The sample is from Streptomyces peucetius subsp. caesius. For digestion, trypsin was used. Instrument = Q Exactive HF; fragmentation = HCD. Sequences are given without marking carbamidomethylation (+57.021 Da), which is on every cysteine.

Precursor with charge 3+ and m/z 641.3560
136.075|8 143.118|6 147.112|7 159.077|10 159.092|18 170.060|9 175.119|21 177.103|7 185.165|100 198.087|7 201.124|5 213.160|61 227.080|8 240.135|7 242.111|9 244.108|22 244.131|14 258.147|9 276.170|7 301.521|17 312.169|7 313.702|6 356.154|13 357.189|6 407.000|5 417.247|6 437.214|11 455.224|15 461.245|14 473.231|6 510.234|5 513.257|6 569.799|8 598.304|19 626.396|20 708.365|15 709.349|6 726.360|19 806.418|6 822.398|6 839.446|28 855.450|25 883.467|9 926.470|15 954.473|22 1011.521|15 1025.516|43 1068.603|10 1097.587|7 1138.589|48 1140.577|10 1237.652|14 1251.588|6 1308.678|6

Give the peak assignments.
175.119 (y1 +R); 461.245 (y4 +ATN); 598.304 (y5 +H); 726.360 (y6 +Q); 839.446 (y7 +I); 954.473 (y8 +D); 1025.516 (y9 +A); 513.257 (y9²⁺); 1138.589 (y10 +L); 569.799 (y10²⁺); 1237.652 (y11 +V); 1308.678 (y12 +A); 855.450 (y17²⁺); 213.160 (b2 +VL); 185.165 (a2); 159.077 (internal-GT)

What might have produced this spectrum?
VLVGGTSAVLADIQHATNR (99%)

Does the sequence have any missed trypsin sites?
Zero.